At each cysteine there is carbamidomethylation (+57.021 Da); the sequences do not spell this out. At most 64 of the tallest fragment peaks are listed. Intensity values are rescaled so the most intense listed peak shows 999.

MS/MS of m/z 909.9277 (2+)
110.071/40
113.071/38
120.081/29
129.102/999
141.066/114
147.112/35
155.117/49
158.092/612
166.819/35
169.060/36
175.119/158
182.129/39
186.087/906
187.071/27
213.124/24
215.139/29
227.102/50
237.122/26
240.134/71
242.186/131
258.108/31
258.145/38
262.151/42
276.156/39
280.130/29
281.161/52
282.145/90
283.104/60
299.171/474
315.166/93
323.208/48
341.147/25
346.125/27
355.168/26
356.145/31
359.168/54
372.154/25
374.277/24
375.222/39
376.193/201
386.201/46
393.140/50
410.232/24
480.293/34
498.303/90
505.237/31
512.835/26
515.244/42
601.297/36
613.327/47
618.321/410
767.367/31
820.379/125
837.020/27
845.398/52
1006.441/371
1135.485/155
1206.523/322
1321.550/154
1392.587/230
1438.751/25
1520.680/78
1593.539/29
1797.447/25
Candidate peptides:
* NAIKADAEGESDLENSR: 0.99
Modifications: none
Elemental formula: C72H119N23O32
Monoisotopic mass: 1817.8391 Da
Error: +0.9 ppm
Backbone bonds with an ion: 13 of 16
Organism: Homo sapiens
Precursor neutral mass: 1817.841 Da
Ions assigned: 186.09: b2, 158.09: a2, 299.17: b3, 618.32: y5, 1006.44: y9, 1206.52: y11, 1392.59: y13, 376.19: y3, 175.12: y1, 1135.49: y10, 1321.55: y12, 242.19: internal IK, 820.38: y7, 315.17: internal KAD, 282.15: b3-17, 498.30: b5, 1520.68: y14, 359.17: y3-17, 281.16: b3-18, 613.33: b6, 386.20: internal KADA, 262.15: y2, 601.30: y5-17, 169.06: b2-17, 480.29: b5-18, 258.11: internal ADA, 505.24: y4, 187.07: internal AD

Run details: The sample was taken from Homo sapiens. Experimental condition: clinical group: histologically normal; time: adult; material: B cells; extract: basic reversed-phase peptide fractionation; method: basic reversed-phase fractionation, LTQ Orbitrap Velos; fraction: 02. Peptides were fragmented with HCD.